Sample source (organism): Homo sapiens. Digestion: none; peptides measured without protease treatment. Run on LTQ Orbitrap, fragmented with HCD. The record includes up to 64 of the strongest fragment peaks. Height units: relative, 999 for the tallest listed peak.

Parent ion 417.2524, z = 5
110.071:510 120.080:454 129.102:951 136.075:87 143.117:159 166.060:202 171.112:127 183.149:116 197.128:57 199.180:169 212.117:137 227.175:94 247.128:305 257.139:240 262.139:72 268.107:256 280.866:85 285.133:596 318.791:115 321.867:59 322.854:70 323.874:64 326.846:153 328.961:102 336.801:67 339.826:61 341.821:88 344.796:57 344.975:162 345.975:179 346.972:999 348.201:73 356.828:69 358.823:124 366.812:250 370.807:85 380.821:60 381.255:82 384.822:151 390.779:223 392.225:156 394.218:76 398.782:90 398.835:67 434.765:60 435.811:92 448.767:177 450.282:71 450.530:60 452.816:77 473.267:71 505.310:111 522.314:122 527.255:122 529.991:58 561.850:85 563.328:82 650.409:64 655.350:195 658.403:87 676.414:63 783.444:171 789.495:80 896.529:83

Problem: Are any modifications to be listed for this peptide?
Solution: Modifications to report: none.

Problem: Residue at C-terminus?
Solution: D, that is, aspartate.

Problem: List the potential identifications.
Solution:
* FHPLHSKIIIIKKGHAKD - secure

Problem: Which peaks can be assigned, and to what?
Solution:
m/z 110.071: Imm-H
m/z 120.080: Imm-F
m/z 257.139: a2
m/z 262.139: y2
m/z 285.133: b2
m/z 348.201: internal HPL
m/z 392.225: y7^2
m/z 394.218: internal KGHA
m/z 448.767: y8^2
m/z 505.310: y9^2
m/z 527.255: y5
m/z 529.991: y14^3
m/z 561.850: y10^2
m/z 563.328: internal PLHSK
m/z 655.350: y6
m/z 676.414: internal PLHSKI
m/z 783.444: y7
m/z 896.529: y8

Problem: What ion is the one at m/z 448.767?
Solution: For m/z 448.767, the assignment is y8^2: the last 8 residues (IKKGHAKD), charge 2+.

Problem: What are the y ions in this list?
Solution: y2, y5, y6, y7, y8, y9, y10 and y14.

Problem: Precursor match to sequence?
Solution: Error in ppm: -0.3 (calculated m/z 417.2525).

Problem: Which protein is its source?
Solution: Insulin-like growth factor-binding protein 3 (IGFBP3, P17936), residues 165 to 182.